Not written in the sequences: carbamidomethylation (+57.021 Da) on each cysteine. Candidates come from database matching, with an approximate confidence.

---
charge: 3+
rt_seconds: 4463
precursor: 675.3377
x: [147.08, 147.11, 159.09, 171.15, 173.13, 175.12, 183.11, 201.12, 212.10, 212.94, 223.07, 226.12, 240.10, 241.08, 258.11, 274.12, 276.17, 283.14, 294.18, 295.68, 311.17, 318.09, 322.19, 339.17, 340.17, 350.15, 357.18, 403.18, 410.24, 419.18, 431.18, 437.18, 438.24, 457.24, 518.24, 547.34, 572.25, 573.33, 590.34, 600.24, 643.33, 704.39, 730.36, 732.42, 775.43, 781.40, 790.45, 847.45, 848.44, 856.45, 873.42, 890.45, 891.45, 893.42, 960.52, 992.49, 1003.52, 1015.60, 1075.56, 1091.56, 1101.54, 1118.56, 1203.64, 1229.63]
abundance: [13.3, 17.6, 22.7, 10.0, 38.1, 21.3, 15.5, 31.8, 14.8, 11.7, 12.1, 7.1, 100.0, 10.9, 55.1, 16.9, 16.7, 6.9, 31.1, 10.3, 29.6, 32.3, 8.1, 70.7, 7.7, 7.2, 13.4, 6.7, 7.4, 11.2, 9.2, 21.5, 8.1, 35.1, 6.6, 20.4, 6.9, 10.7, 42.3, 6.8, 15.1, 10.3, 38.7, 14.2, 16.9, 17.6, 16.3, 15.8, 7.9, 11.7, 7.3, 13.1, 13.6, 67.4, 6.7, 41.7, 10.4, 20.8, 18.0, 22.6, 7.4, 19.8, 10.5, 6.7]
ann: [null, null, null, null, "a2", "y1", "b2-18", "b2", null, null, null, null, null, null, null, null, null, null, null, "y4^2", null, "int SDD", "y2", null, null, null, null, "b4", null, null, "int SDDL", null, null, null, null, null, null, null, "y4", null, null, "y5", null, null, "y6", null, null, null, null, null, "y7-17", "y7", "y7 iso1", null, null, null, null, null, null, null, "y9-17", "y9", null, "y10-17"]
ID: VTSDDLFKDIDANPK[Carbamyl]FR, 90%
Modified residues: carbamylation on K15
Molecular formula: C89H138N24O30
Theoretical neutral mass: 2023.0011 Da
Bond coverage: 9 of 16
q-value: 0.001
Source protein: Complement component C3 (DPMN_128616, A0A9D4H4B5)
Observed mass: 2022.991 Da
Order not shown by the fragments: V1-T2, S3-D4, D5-K8, D9-I10, P14-K15

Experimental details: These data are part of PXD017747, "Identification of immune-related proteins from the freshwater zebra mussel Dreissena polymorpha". The biological material was derived from Dreissena polymorpha. Protease used: trypsin. The peptides were measured on Q Exactive HF.